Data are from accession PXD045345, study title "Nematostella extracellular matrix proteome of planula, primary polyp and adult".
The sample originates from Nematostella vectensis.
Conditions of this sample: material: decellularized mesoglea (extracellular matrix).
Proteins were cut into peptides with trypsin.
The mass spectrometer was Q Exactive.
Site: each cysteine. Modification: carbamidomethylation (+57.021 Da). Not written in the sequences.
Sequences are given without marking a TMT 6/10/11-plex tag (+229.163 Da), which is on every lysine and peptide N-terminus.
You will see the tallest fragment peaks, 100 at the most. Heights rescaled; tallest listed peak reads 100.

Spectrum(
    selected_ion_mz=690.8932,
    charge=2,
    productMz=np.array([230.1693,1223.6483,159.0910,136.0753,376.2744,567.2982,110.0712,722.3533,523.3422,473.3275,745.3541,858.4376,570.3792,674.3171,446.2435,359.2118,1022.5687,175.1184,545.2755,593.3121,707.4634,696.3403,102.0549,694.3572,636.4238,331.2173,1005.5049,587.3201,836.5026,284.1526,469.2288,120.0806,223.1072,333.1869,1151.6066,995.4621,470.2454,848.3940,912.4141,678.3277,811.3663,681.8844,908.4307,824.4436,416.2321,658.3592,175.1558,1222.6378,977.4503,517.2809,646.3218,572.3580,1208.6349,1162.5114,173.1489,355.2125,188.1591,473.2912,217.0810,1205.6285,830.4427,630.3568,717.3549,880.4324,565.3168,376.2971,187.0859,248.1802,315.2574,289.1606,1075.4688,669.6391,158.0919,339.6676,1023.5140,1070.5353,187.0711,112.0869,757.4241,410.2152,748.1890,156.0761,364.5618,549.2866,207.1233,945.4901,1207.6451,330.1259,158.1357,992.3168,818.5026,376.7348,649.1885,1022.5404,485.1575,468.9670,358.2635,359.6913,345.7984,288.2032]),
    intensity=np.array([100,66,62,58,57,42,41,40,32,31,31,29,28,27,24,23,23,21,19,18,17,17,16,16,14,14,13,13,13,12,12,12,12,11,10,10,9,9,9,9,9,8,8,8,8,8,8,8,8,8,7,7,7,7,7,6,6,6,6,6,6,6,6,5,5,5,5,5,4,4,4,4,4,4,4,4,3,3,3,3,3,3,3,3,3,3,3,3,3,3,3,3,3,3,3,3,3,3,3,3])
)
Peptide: EGEEALFK 99%
Mods: only the fixed ones
Formula: C57[13C]8H103N11[15N]2O19
Theoretical neutral mass: 1379.7702 Da
Precursor error: +1.2 ppm
Backbone bonds with an ion: 7 of 7
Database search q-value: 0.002
Protein: Poly [ADP-ribose] polymerase (NEMVEDRAFT_v1g88355, A7RNW1)
Species: Nematostella vectensis
Precursor neutral mass: 1379.772 Da
Order not shown by the fragments: none
Explained peaks: 102.05 Imm-E | 120.08 Imm-F | 230.17 whole tag | 330.13 internal EEA | 331.22 a1+ | 358.26 y1-H2O+ | 359.21 b1+ | 376.27 y1+ | 416.23 b2+ | 517.28 a3+ | 523.34 y2+ | 545.28 b3+ | 636.42 y3+ | 646.32 a4+ | 674.32 b4+ | 681.88 precursor-H2O++ | 707.46 y4+ | 717.35 a5+ | 745.35 b5+ | 830.44 a6+ | 836.50 y5+ | 858.44 b6+ | 1005.50 b7+ | 1022.57 y7+